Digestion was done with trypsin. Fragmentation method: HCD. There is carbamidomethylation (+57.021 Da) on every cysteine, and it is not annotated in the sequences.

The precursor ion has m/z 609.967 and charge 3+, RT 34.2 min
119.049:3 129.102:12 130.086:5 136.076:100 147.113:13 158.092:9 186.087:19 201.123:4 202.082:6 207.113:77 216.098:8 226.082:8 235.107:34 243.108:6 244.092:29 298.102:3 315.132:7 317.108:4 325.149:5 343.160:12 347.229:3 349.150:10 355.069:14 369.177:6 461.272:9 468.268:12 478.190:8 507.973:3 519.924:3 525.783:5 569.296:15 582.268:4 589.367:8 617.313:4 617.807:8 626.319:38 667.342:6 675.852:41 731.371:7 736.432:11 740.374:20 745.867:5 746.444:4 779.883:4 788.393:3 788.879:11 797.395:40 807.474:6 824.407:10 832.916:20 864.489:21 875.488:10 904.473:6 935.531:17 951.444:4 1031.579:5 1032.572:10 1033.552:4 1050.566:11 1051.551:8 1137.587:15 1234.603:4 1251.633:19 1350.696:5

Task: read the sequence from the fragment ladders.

Converting the precursor at m/z 609.967 (3+) to neutral mass gives 1826.879 Da.

From a start of water plus a proton (19.018), the y ions read from the C-terminal end:
y1 147.113: +128.095 = K
y3 347.229: +200.116 = a gap that fits L/I + S, or T + V (order open)
y4 461.272: +114.043 = N
y5 589.367: +128.095 = K
y6 736.432: +147.065 = F
y7 807.474: +71.042 = A
y8 864.489: +57.015 = G
y9 935.531: +71.042 = A
y10 1050.566: +115.035 = D
y11 1137.587: +87.021 = S
y12 1251.633: +114.046 = N
y13 1350.696: +99.063 = V
From the last y ion up to MH+: 477.19 = a stretch that the mass alone does not identify

b fragments, read from the N-terminus, starting with one proton (1.007):
b2 235.107: +234.100 = a gap that fits A + Y, or F + S, or H + P (order open)
b3 349.150: +114.043 = N
b4 478.190: +129.040 = E

These singly charged ions give only part of the sequence: [234.100 Da]NEVNSDAGAFKN[200.116 Da]K.

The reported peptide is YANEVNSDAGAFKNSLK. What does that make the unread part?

234.100 = YA (calculated 234.100)
200.116 = SL (calculated 200.116)
The whole peptide comes to 1826.880 Da, against 1826.879 measured.

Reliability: near certain
Interpreted peaks: 147.113 = y1, 347.229 = y3, 461.272 = y4, 589.367 = y5, 736.432 = y6, 807.474 = y7, 864.489 = y8, 935.531 = y9, 468.268 = y9++, 1050.566 = y10, 525.783 = y10++, 1137.587 = y11, 569.296 = y11++, 1251.633 = y12, 626.319 = y12++, 1350.696 = y13, 675.852 = y13++, 740.374 = y14++, 797.395 = y15++, 832.916 = y16++, 235.107 = b2, 349.150 = b3, 478.190 = b4, 129.102 = y1-H2O, 130.086 = y1-NH3, 1234.603 = y12-NH3, 617.313 = y12-H2O++, 617.807 = y12-NH3++, 667.342 = y13-NH3++, 731.371 = y14-H2O++, 788.393 = y15-H2O++, 788.879 = y15-NH3++, 824.407 = y16-NH3++, 207.113 = a2, 158.092 = int AN-CO, 186.087 = int AN, 201.123 = int SL, 202.082 = int NS, 216.098 = int NE-CO, 226.082 = int NE-H2O, 244.092 = int NE, 315.132 = int ANE, 317.108 = int NSD, 325.149 = int NEV-H2O, 343.160 = int NEV, 136.076 = imm. Y